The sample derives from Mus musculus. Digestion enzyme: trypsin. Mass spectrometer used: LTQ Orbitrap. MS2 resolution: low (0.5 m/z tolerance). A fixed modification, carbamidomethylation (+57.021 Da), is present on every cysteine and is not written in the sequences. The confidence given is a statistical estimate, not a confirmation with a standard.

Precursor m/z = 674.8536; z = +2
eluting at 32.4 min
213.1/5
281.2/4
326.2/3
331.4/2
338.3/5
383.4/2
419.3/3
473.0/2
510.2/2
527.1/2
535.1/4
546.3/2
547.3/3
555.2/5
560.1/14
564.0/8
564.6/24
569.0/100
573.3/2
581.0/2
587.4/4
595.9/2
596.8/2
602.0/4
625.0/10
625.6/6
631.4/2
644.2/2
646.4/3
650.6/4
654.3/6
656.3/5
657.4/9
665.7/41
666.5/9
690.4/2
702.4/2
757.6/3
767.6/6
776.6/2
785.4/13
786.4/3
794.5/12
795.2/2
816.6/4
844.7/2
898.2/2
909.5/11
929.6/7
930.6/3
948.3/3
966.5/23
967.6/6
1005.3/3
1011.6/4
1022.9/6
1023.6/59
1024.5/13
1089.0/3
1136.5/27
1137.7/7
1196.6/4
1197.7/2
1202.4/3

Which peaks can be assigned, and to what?
y2 281.2 | y3 338.3 | y5 564.6 | y7 794.5 | y8 909.5 | y9 966.5 | y10 1023.6 | y11 1136.5 | y11^2 569.0 | b2 213.1 | b3 326.2 | b4 383.4 | b6 555.2 | b8 785.4 | b10 1011.6 | b12 1196.6 | y5-H2O 546.3 | y5-NH3 547.3 | y7-H2O 776.6 | y11-H2O^2 560.1 | b8-H2O 767.6 | b8+i 786.4 | y9+i 967.6 | y10+i 1024.5 | y11+i 1137.7 | b12+i 1197.7

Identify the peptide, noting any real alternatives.
VLIGGDETPEGQK[Label:13C(6)]
Estimated confidence: 99%
Runners-up: none in contention

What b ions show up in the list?
b2, b3, b4, b6, b8, b10 and b12.